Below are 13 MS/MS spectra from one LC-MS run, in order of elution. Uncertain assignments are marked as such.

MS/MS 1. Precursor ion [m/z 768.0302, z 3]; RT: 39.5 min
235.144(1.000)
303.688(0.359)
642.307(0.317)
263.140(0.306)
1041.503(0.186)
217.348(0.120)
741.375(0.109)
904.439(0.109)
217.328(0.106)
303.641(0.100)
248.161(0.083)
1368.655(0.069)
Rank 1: YVEGAGAANTNNVHYVSGYSTK
Posterior probability: 90%
Lower-ranked matches: none
Marked peaks: 235.14: a2, 642.31: y6, 263.14: b2, 1041.50: y9, 741.38: y7, 904.44: y8, 248.16: y2, 1368.66: y12

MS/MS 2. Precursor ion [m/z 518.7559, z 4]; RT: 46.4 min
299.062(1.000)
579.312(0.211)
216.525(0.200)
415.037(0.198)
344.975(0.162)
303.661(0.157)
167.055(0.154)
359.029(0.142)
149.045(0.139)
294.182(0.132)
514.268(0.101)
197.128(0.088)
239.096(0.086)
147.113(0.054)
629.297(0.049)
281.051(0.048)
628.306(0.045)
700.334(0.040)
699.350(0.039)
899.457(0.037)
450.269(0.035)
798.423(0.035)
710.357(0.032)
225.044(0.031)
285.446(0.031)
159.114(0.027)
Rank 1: EIKPEMDSDKTVANGYFK
Posterior probability: 90%
Lower-ranked matches: none
Marked peaks: 579.31: b5-H2O, 294.18: y2, 514.27: y4, 147.11: y1, 629.30: b11-NH3(2+), 628.31: y5, 699.35: y6, 899.46: y8, 450.27: b4-H2O, 798.42: y7, 710.36: b6-H2O

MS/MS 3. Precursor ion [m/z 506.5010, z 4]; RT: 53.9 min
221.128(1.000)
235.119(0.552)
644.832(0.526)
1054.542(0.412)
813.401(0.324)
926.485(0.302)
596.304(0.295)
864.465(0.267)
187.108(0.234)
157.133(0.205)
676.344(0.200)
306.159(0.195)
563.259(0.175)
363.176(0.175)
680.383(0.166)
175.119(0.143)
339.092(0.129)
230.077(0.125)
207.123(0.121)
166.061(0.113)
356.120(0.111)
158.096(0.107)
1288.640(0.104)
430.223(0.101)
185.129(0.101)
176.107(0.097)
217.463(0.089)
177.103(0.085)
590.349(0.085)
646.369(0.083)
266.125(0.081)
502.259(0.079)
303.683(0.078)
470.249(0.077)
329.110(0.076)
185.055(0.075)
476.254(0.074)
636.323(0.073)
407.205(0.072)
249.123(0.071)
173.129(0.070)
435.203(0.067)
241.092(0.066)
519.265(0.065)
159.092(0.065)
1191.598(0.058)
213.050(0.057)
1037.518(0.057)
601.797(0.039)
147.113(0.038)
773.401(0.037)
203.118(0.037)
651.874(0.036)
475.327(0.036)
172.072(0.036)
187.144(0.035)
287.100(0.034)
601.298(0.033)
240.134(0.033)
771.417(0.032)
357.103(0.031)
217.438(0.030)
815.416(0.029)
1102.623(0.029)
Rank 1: TFDNGSIPHQIHLQEMR
Posterior probability: 99%
Lower-ranked matches: none
Marked peaks: 221.13: a2, 235.12: int. PH, 644.83: y10(2+), 1054.54: y8, 813.40: y6, 926.49: y7, 596.30: y9(2+), 676.34: y5, 306.16: y2, 563.26: y4, 363.18: int. PHQ, 175.12: y1, 230.08: int. DN, 207.12: int. PH-CO, 430.22: y10(3+), 266.13: int. HQ, 636.32: y10-NH3(2+), 407.21: y6(2+), 249.12: b2, 435.20: y3, 519.27: y8-NH3(2+), 1191.60: y9, 1037.52: y8-NH3, 773.40: y13(2+), 172.07: int. NG, 287.10: int. DNG

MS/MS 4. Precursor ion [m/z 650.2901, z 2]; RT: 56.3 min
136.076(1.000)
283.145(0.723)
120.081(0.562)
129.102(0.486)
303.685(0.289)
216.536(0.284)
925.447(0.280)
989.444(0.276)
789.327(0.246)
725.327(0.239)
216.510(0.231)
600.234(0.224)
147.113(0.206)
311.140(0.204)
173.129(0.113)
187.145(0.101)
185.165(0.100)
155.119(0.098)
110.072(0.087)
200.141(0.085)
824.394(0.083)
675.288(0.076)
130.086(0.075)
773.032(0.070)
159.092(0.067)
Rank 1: YFTVNYM[+15.9949]MSK
Posterior probability: 60%
Lower-ranked matches: YFTVNYMM[+15.9949]SK, probability 25%
Same sequence; the site is what is uncertain.
Marked peaks (top candidate): 136.08: immonium Y, 283.15: a2, 120.08: immonium F, 129.10: y1-H2O, 925.45: y8-CH4SO, 989.44: y8, 789.33: y6, 725.33: y6-CH4SO, 147.11: y1, 311.14: b2, 824.39: y7-CH4SO, 675.29: y5, 130.09: y1-NH3

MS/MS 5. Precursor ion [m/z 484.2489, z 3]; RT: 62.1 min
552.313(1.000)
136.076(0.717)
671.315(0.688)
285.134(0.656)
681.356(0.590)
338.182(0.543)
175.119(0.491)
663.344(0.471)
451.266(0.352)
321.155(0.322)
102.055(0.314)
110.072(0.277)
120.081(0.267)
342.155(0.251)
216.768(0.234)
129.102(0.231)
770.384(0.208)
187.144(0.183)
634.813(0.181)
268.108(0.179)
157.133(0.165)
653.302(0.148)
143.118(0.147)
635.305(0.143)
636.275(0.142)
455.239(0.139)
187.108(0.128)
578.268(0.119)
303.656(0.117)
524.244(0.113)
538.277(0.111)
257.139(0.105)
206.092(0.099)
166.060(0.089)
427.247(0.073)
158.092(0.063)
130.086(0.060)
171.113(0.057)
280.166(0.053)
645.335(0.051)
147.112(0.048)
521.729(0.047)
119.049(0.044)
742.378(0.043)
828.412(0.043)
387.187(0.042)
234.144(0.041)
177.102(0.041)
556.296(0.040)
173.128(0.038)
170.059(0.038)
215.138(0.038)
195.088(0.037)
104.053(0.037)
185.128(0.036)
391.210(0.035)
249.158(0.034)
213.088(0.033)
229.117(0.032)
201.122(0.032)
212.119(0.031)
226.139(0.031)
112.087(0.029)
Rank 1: FHGLTDVETIYR
Posterior probability: 99%
Lower-ranked matches: none
Marked peaks: 552.31: y4, 136.08: immonium Y, 671.32: b6, 285.13: b2, 681.36: y5, 338.18: y2, 175.12: y1, 663.34: y5-H2O, 451.27: y3, 321.16: y2-NH3, 102.06: immonium E, 110.07: immonium H, 120.08: immonium F, 342.16: b3, 770.38: b7, 187.14: int. LT-CO, 653.30: b6-H2O, 143.12: int. GL-CO, 455.24: b4, 538.28: b5-H2O, 257.14: a2, 427.25: a4, 158.09: y1-NH3, 171.11: int. GL, 387.19: int. GLTD, 215.14: int. LT, 195.09: int. HG, 229.12: int. VE, 201.12: int. VE-CO, 226.14: y3(2+), 112.09: immonium R-NH3

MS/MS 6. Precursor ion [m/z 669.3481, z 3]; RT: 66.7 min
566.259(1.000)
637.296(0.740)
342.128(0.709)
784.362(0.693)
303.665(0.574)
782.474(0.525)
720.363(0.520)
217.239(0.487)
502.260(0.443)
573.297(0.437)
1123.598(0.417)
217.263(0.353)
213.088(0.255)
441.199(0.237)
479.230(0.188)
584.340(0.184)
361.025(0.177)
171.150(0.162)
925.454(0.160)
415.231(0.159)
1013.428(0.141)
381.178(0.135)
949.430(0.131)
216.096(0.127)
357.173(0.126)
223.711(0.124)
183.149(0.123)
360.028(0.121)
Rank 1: VVKLENVPDEVFASGAM[+15.9949]GK
Posterior probability: 90%
Lower-ranked matches: none
Marked peaks: 566.26: y6, 637.30: y7, 342.13: int. PDE, 784.36: y8, 782.47: b7, 720.36: y8-CH4SO, 502.26: y6-CH4SO, 573.30: y7-CH4SO, 1123.60: b10, 441.20: int. VPDE, 479.23: y5, 171.15: a2, 415.23: y5-CH4SO, 216.10: int. ASG

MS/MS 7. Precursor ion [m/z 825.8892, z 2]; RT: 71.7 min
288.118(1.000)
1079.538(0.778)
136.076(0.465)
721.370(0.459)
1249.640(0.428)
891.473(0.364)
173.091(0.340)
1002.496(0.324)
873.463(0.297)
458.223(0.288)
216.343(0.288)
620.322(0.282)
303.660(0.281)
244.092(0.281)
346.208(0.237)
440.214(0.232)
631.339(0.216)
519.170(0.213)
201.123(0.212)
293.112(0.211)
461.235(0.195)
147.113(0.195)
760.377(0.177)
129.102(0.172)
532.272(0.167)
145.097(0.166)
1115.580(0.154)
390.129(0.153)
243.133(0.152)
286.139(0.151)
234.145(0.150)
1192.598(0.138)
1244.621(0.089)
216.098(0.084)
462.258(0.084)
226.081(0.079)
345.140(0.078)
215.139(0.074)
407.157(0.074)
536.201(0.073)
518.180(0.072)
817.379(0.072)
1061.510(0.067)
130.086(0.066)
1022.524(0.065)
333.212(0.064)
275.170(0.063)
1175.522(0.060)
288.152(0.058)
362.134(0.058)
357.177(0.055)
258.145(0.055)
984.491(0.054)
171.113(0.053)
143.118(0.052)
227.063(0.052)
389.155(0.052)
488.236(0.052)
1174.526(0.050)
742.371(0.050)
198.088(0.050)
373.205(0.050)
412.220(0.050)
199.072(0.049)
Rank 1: QDYELELEVADAQK
Posterior probability: 90%
Lower-ranked matches: none
Marked peaks: 136.08: immonium Y, 1002.50: y9, 873.46: y8, 244.09: b2, 346.21: y3, 631.34: y6, 519.17: b4-NH3, 461.24: y4, 147.11: y1, 760.38: y7, 129.10: y1-H2O, 532.27: y5, 1115.58: y10, 390.13: b3-NH3, 286.14: int. VAD, 1244.62: y11, 216.10: a2, 226.08: b2-H2O, 407.16: b3, 536.20: b4, 518.18: b4-H2O, 817.38: precursor-NH3(2+), 130.09: y1-NH3, 275.17: y2, 357.18: int. VADA, 258.15: y2-NH3, 984.49: y9-H2O, 227.06: b2-NH3, 742.37: y7-H2O
Likely interfering peptide: TADIGIGMGITGTEVSK (2+), giving 173.09: b2, 234.15: y2, 288.12: b3, 333.21: y3, 458.22: b5, 462.26: y4, 620.32: y6, 721.37: y7, 891.47: y9, 1079.54: y11, 1249.64: y13

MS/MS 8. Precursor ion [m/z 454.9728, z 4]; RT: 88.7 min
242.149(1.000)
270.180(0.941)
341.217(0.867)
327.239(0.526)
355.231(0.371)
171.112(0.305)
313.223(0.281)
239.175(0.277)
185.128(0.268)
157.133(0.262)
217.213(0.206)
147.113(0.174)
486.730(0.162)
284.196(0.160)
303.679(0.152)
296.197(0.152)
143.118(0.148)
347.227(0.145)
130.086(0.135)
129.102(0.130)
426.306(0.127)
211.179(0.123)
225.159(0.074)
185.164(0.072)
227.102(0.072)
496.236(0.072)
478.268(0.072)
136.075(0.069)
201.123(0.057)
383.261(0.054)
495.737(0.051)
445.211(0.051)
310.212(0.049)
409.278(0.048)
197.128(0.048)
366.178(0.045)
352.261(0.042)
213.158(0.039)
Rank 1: DLHDTLGHTFAMMSLK
Posterior probability: 90%
Lower-ranked matches: none
Marked peaks: 147.11: y1, 486.73: b9-H2O(2+), 347.23: y3, 130.09: y1-NH3, 129.10: y1-H2O, 478.27: y4, 201.12: a2, 495.74: b9(2+), 445.21: b8(2+), 366.18: b3

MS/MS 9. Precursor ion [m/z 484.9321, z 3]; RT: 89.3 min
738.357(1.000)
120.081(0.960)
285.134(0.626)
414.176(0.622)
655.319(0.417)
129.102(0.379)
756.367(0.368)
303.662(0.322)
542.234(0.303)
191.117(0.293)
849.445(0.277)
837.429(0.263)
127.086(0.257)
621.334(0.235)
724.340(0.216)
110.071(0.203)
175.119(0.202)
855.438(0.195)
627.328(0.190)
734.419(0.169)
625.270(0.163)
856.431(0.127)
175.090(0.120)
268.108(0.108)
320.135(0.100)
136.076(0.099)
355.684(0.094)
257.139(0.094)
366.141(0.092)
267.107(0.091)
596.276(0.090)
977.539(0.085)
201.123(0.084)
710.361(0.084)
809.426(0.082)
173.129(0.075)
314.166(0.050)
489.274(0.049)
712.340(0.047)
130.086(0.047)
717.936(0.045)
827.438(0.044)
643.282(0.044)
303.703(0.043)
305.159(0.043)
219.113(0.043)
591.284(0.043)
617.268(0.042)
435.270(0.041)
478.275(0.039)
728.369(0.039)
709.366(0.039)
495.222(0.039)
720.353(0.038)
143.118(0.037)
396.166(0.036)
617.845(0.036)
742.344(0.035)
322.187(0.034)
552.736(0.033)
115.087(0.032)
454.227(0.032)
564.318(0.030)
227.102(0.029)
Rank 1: AFGSLKDIGEIFR
Posterior probability: 99%
Lower-ranked matches: none
Marked peaks: 120.08: immonium F, 191.12: a2, 849.45: y7, 621.33: y5, 175.12: y1, 734.42: y6, 977.54: y8, 489.27: y8(2+), 305.16: y2-NH3, 219.11: b2, 435.27: y3, 617.85: y11(2+), 322.19: y2, 564.32: y4

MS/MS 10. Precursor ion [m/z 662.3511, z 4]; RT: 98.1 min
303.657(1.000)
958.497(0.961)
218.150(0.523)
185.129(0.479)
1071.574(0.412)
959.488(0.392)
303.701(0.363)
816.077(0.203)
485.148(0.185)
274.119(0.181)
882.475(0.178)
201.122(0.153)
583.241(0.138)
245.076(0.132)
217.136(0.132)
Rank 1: ALQEDEVVKAALGNHIYTSFLEAK
Posterior probability: 60%
Lower-ranked matches: none
Marked peaks: 958.50: y8, 218.15: y2, 185.13: b2, 1071.57: y9, 201.12: y2-NH3, 245.08: int. ED

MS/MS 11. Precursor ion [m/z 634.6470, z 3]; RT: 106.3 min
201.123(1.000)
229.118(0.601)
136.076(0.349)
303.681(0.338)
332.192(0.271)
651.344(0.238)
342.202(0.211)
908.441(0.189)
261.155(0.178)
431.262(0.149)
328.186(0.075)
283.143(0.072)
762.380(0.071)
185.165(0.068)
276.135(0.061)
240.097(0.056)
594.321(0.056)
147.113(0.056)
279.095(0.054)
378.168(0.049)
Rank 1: DLLVDYFQEQGYVANK
Posterior probability: 99%
Lower-ranked matches: none
Marked peaks: 201.12: a2, 229.12: b2, 136.08: immonium Y, 332.19: y3, 651.34: y6, 342.20: b3, 908.44: y8, 261.16: y2, 431.26: y4, 328.19: int. LVD, 762.38: y7-NH3, 276.14: int. FQ, 594.32: y5, 147.11: y1, 279.10: int. DY, 378.17: int. VDY

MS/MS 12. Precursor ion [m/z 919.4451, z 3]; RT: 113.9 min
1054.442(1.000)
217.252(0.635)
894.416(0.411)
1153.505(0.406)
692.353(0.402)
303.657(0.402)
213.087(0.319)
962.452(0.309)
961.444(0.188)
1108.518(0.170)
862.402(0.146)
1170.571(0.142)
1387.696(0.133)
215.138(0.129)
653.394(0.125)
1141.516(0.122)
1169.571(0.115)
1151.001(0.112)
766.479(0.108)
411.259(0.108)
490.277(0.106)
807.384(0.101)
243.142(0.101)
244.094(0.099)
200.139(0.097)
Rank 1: NKSPLLIGLGEGYNM[+15.9949]VC[+57.0215]SDAMAMIR
Posterior probability: 90%
Lower-ranked matches: none
Marked peaks: 1054.44: y9, 894.42: y8, 1153.51: y10, 692.35: y6, 653.39: b6, 766.48: b7, 411.26: int. SPLL, 490.28: y4, 807.38: y7, 243.14: b2

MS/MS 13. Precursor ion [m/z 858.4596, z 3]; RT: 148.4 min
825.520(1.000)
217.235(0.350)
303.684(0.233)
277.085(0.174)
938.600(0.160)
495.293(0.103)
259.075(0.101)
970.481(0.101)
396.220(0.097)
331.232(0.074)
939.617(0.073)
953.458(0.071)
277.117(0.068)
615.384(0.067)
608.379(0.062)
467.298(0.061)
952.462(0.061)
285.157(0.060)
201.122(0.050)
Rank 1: LSANDQLDLLFEM[+15.9949]ELPLANVLAK
Posterior probability: 90%
Lower-ranked matches: none
Marked peaks: 825.52: y8, 277.09: int. EM[+15.9949], 938.60: y9, 495.29: int. PLANV, 259.08: int. EM[+15.9949]-H2O, 970.48: b9, 396.22: int. PLAN, 331.23: y3, 953.46: b9-NH3, 277.12: int. FE, 615.38: y6, 952.46: b9-H2O, 285.16: int. ANV, 201.12: b2

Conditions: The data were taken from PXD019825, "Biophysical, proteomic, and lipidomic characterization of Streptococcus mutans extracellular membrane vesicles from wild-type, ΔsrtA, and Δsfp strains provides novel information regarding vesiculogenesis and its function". Source organism: Streptococcus mutans serotype C. Streptococcus mutans wild type and deletion mutants of sortase A and the 4'-phosphopantetheinyl transferase Sfp were compared. These runs are the proteomes of cytoplasmic membrane preparations from each strain. The design tests how the gene deletions change the membrane proteome. The sample: material: cytoplasmic membrane; medium: Terleckyj defined medium; genotype: wild type. Cleavage enzyme: trypsin. The spectra were recorded on Q Exactive HF.